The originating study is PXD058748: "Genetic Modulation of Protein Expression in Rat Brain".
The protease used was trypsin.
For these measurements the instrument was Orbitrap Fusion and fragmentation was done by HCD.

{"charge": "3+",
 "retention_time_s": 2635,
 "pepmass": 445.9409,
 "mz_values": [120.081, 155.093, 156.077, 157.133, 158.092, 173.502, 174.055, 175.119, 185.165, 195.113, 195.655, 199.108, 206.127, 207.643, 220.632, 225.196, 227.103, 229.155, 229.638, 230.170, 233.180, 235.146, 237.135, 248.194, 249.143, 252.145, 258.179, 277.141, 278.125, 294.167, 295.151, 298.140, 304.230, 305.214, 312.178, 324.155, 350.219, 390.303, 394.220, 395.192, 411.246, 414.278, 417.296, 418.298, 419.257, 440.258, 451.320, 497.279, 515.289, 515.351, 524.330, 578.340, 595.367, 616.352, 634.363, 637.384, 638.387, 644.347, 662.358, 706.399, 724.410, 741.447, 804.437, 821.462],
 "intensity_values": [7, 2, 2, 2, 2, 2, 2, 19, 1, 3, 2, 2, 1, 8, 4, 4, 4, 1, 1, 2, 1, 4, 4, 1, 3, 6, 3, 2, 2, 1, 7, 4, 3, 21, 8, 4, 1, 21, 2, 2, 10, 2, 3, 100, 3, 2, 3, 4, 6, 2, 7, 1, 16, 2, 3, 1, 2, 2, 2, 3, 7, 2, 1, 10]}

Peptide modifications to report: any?
Affirmative: a TMTpro tag on the N-terminus.

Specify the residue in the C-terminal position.
It is arginine (R).

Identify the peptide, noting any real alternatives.
[+304.2071]-LPPEALVHR
Match confidence: near certain, 99%
Could also be: none found

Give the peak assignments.
y1 175.119 | y2 312.178 | y3 411.246 | y3²⁺ 206.127 | y4 524.330 | y5 595.367 | y6 724.410 | y7 821.462 | b1 418.298 | b2 515.351 | b4 741.447 | y1-NH3 158.092 | y2-H2O 294.167 | y2-NH3 295.151 | y3-NH3 394.220 | y5-NH3 578.340 | y6-H2O 706.399 | y7-NH3 804.437 | a1 390.303 | internal PP 195.113 | internal PE-CO 199.108 | internal PE 227.103 | internal VH 237.135 | internal PEA 298.140 | internal PPE 324.155 | internal LVH 350.219 | internal PPEA 395.192 | whole tag 305.214

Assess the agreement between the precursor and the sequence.
With a calculated m/z of 445.9404, the error comes to +1.0 ppm.

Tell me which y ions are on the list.
y1, y2, y3, y4, y5, y6 and y7.

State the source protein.
Ras and Rab interactor 1 (Rin1, P97680), residues 684 to 692.